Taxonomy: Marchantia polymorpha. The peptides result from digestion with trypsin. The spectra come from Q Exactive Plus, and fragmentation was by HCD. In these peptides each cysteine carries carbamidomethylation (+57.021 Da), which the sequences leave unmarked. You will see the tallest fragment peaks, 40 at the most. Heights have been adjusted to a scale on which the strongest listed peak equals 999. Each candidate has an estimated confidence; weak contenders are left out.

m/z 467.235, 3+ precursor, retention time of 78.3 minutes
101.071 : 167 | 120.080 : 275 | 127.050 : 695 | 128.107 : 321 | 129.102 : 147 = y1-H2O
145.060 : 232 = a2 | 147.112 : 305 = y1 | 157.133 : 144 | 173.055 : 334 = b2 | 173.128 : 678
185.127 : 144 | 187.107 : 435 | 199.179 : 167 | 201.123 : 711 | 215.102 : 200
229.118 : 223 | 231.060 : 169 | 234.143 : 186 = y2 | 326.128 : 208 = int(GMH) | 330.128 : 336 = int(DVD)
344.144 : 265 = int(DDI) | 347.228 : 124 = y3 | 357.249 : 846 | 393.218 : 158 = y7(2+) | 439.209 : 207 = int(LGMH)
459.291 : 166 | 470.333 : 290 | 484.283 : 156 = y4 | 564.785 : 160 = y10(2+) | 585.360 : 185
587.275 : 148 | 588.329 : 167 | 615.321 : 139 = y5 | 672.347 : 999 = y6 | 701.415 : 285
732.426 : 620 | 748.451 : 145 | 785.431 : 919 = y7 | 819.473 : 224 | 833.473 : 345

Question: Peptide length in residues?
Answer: Length: 13 residues.

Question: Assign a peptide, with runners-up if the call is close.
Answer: GDVDDILGMHLSK
Confidence: 99%
Also possible: -
Another precursor seems to contribute: VTFDIPLK (2+, m/z 466.78): b2 201.123, y3 357.249, y4 470.333, y5 585.360, y6 732.426, y7 833.473